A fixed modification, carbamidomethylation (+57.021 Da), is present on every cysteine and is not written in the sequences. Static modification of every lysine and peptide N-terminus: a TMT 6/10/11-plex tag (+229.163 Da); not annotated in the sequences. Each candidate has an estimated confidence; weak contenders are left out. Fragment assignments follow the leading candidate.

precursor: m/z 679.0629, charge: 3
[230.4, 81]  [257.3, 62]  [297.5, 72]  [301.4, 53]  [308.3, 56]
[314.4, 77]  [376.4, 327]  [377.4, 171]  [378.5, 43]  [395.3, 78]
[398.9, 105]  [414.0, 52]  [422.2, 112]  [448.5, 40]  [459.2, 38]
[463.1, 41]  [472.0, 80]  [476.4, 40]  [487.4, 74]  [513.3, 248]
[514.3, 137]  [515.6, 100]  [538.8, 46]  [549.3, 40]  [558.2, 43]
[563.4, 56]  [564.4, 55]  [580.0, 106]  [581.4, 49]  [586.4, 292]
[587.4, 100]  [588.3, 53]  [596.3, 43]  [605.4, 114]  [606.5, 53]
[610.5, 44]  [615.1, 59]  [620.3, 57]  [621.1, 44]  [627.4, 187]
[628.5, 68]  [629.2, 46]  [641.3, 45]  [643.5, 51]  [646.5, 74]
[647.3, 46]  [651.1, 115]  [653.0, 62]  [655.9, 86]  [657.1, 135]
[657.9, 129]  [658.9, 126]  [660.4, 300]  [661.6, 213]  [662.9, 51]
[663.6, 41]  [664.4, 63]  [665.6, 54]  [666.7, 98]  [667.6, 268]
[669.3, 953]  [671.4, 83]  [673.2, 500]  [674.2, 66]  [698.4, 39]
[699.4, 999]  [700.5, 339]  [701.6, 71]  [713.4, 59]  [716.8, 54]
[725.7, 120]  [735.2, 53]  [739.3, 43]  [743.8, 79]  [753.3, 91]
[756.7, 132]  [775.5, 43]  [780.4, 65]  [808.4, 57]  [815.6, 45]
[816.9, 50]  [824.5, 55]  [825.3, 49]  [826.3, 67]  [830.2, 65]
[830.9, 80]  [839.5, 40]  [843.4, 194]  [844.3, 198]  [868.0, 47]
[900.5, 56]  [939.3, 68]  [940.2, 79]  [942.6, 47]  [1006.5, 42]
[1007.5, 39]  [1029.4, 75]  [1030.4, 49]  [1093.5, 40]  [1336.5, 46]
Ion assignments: 376.4 (y1 +K) | 513.3 (y2 +H) | 627.4 (y3 +N) | 843.4 (y5 +SE) | 422.2 (y5(2+)) | 942.6 (y6 +V) | 472.0 (y6(2+)) | 515.6 (y7(2+) +S) | 669.3 (y10(2+) +PPI) | 725.7 (y11(2+) +I) | 868.0 (y13(2+) +WV) | 487.4 (b2 +AW) | 586.4 (b3 +V) | 699.4 (b4 +I) | 398.9 (b5(2+) +P) | 830.9 (b13(2+)) | 673.2 (parent-H2O(3+)) | 587.4 (b3 13C) | 628.5 (y3 13C) | 700.5 (b4 13C)
Best hit: AWVIPPISVSENHK (0.99)
Monoisotopic mass: 2034.1668 Da
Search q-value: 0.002
Observed mass: 2034.167 Da

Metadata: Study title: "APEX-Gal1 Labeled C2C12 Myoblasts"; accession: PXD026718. Sampled organism(s): Mus musculus. Recorded for this sample: strain: C2C12; material: myoblast cells; treatment: APEX-galectin-1 proximity labeling; extract: streptavidin enrichment of biotinylated proteins. Protease used: trypsin. The instrument was Orbitrap Fusion, and the fragmentation method was CID. Fragment tolerance: 0.5 m/z.